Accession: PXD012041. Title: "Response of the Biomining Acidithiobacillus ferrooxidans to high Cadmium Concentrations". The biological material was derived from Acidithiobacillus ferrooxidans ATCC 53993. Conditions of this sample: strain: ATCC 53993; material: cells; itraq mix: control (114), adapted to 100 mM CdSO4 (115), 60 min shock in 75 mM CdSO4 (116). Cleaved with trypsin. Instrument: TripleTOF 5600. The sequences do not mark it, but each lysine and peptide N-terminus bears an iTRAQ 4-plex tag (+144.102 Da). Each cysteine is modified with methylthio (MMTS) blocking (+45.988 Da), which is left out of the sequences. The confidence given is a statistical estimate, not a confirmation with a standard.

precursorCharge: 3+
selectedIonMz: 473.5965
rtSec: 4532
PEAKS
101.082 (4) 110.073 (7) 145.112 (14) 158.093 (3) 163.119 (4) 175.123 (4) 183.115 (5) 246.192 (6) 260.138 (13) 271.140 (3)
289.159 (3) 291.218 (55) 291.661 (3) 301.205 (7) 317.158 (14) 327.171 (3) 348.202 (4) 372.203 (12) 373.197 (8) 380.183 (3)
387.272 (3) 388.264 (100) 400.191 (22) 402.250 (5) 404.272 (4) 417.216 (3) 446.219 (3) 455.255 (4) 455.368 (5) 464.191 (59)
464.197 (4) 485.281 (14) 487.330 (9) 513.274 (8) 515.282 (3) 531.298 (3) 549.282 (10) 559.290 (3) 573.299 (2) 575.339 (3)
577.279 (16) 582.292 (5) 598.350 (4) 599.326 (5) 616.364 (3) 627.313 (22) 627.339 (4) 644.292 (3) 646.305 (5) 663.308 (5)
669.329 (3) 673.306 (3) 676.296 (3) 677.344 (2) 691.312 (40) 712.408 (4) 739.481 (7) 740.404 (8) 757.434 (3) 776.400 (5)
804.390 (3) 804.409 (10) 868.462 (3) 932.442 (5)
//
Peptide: DGM(+15.99)LNLQVPK (secure)
Mods: oxidation on M3; Chemical formula: C56[13C]6H107N15[15N]2O18S; Explained intensity: 60%; Cleavages seen: 9 of 9; Taxon: Acidithiobacillus ferrooxidans; Precursor neutral mass: 1417.768 Da; Residues the ladder does not order: none
Annotation: 260.14 [b1]; 289.16 [a2]; 291.22 [y1]; 317.16 [b2]; 388.26 [y2]; 400.19 [b3-CH4SO]; 464.19 [b3]; 487.33 [y3]; 549.28 [a4]; 577.28 [b4]; 673.31 [b5-H2O]; 691.31 [b5]; 740.40 [b6-CH4SO]; 804.41 [b6]; 868.46 [b7-CH4SO]